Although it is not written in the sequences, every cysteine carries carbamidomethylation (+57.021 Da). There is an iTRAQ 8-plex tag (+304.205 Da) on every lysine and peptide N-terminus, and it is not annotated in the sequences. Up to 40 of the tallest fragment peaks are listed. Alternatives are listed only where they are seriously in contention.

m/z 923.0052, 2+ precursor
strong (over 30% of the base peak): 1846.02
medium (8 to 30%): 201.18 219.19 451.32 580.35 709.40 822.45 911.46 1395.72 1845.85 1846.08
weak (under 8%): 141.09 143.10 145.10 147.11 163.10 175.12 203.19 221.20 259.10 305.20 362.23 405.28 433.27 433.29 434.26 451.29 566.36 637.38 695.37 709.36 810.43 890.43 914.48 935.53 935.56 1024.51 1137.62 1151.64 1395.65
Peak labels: {"a1": 405.28, "b1": 433.27, "y1": 451.32, "y3": 709.40, "y5": 911.46, "p-NH3^2+": 914.48, "y9-NH3": 1395.72}
Suggested sequence: QLM(ox)QLSDEEK
Est. probability: 0.90
Modified residues: oxidation on M3 | Backbone bonds with an ion: 4 of 9 | Measured neutral mass: 1843.996 Da | Order not shown by the fragments: L2-L5, S6-D7

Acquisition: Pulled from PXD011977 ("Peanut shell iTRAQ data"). The biological source of the sample is Arachis hypogaea. Experimental condition: run type: fraction series; material: shell; extract: high-pH reversed-phase peptide fraction; itraq channels: mixed treatment conditions. Digestion: trypsin. Instrument used: TripleTOF 5600.